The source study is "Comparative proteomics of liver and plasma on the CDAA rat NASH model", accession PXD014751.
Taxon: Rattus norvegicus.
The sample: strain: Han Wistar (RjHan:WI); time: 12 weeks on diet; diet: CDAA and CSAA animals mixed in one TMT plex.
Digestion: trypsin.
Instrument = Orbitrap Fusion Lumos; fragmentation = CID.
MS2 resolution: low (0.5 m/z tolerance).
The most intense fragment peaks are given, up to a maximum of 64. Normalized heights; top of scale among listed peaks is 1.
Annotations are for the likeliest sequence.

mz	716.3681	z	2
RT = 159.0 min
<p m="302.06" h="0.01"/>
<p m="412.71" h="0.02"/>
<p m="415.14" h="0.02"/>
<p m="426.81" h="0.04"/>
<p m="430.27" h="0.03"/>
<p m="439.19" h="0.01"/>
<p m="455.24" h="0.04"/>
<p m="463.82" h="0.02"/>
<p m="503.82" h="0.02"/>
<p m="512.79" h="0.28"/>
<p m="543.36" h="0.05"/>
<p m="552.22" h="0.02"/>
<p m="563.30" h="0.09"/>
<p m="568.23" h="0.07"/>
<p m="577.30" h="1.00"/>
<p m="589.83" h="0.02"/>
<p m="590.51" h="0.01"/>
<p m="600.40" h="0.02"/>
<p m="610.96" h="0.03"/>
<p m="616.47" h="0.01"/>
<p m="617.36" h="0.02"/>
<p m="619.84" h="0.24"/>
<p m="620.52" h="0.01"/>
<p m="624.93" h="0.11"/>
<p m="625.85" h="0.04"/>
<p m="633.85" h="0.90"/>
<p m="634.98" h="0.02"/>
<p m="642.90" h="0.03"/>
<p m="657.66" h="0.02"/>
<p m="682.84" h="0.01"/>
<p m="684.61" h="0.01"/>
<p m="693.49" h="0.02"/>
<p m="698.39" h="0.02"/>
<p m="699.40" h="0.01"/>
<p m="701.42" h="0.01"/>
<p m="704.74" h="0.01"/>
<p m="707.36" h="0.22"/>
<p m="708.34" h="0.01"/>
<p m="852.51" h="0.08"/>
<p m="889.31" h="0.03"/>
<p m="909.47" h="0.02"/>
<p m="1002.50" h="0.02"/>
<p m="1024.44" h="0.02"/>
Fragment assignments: b6(2+) (426.81) | b2 (430.27) | b7(2+) (455.24) | b8(2+) (512.79) | b3 (543.36) | b9(2+) (577.30) | b4 (600.40) | b10-H2O(2+) (624.93) | b10(2+) (633.85) | b5-NH3 (698.39) | precursor-H2O(2+) (707.36) | b6 (852.51) | y8 (889.31) | b7 (909.47) | b8 (1024.44)
Likeliest peptide: (+229.16)-TVIGDHGDELF (low, 50%) / (+229.16)-TVIGDHGDEIF (low, 50%)